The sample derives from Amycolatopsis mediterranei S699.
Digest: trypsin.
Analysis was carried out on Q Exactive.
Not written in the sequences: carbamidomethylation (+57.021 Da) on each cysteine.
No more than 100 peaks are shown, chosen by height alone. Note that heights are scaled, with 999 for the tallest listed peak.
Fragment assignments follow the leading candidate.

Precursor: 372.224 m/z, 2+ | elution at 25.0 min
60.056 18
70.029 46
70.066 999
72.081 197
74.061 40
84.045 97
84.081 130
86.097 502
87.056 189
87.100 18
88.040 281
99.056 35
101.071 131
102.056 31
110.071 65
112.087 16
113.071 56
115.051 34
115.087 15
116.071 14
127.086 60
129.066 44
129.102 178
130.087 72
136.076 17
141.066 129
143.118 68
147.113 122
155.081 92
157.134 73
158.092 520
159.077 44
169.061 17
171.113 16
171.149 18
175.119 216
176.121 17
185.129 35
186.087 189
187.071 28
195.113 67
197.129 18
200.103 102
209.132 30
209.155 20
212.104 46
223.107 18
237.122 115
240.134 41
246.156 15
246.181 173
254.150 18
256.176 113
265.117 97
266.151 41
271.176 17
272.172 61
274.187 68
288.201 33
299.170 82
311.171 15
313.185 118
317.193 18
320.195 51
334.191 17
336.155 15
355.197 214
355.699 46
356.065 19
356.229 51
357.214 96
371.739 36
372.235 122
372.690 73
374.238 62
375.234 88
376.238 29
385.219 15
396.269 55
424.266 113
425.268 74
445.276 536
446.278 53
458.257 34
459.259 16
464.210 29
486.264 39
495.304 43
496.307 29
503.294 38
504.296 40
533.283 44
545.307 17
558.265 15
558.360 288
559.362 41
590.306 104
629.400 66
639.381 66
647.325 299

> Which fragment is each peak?
147.113 -> y1 +K, 246.181 -> y2 +V, 374.238 -> y3 +Q, 445.276 -> y4 +A, 558.360 -> y5 +L, 629.400 -> y6 +A, 186.087 -> b2 +NA, 299.170 -> b3 +L, 129.102 -> y1-H2O, 130.087 -> y1-NH3, 356.229 -> y3-H2O, 357.214 -> y3-NH3, 169.061 -> b2-NH3, 87.056 -> a1, 158.092 -> a2, 271.176 -> a3, 313.185 -> internal LAQ, 72.081 -> imm V, 84.045 -> imm Q-NH3, 84.081 -> imm K-NH3, 86.097 -> imm L/I, 101.071 -> imm Q, 87.100 -> imm L/I isotope, 446.278 -> y4 isotope, 559.362 -> y5 isotope

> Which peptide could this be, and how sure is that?
NALAQVK
Confidence: high, 99%
Likely also present: RVPAADQSLR/3 at m/z 371.54, with 175.119 -> y1, 256.176 -> b2, 288.201 -> y2, 375.234 -> y3, 424.266 -> b4, 495.304 -> b5, 503.294 -> y4